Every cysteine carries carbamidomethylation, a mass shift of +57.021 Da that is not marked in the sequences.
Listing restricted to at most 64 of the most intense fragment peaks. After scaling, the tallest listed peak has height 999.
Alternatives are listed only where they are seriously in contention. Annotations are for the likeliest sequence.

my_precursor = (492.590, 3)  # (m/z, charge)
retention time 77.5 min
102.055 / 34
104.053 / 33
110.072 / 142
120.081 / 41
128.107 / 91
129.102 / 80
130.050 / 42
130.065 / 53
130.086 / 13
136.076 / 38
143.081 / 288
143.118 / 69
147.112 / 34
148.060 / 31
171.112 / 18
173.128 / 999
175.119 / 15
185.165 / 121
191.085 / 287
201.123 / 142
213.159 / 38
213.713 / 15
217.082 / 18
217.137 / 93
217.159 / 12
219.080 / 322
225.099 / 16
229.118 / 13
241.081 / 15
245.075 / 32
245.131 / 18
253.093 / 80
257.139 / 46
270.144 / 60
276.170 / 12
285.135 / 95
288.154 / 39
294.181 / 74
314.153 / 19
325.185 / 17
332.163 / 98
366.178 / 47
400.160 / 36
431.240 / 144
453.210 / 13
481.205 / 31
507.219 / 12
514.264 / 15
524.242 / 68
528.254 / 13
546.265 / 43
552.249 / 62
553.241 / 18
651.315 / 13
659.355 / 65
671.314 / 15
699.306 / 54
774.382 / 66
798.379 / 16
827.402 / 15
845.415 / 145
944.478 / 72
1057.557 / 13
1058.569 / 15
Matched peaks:
mz,ion
173.128,a(2)
219.080,internal SM
191.085,internal SM-28
845.415,y(7)
431.240,y(3)
110.072,immonium H
201.123,b(2)
185.165,internal LV-28
332.163,internal LSM
285.135,internal HF
217.137,internal ML-28
253.093,internal DH
129.102,y(1)-18
294.181,y(2)
944.478,y(8)
143.118,internal VA-28
774.382,y(6)
659.355,y(5)
270.144,b(3)-18
366.178,internal IDH
257.139,internal HF-28
546.265,y(4)
120.081,immonium F
288.154,b(3)
213.159,internal LV
400.160,internal DHF
147.112,y(1)
104.053,immonium M
481.205,internal DIDH
314.153,internal LSM-18
171.112,internal VA
245.131,internal ML
225.099,internal DH-28
827.402,y(7)-18
514.264,b(5)-18
1058.569,y(9) isotope
1057.557,y(9)
130.086,y(1)-17
528.254,y(4)-18
229.118,internal DI
276.170,y(2)-18
Ranking:
1. SLSMLVADIDHFK	almost certain, 99%
Molecular formula: C66H106N16O20S | Intensity explained: 79% | Bonds covered: 11 of 12 | From protein: diguanylate cyclase (HYPDE_35228, N0B8V1) | Residues whose order the peaks leave open: S1-L2

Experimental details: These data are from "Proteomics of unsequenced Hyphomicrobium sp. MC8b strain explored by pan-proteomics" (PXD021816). Organism(s): Hyphomicrobium sp. MC8b. Differential label-free shotgun proteomics of the unsequenced dichloromethane-degrading bacterium Hyphomicrobium sp. MC8b grown with dichloromethane or methanol as sole carbon source (five biological replicates each in the study), searched against a pan-proteome database of 13 Hyphomicrobium genomes. The aim was to identify proteins needed for dichloromethane degradation, notably the DcmA dehalogenase. The sample: strain: MC8b; material: cells; medium: mineral minimal medium; time: exponential phase; genome: PRJEB40967. The proteins were cleaved with trypsin. The mass spectrometer used for acquisition was Q Exactive HF.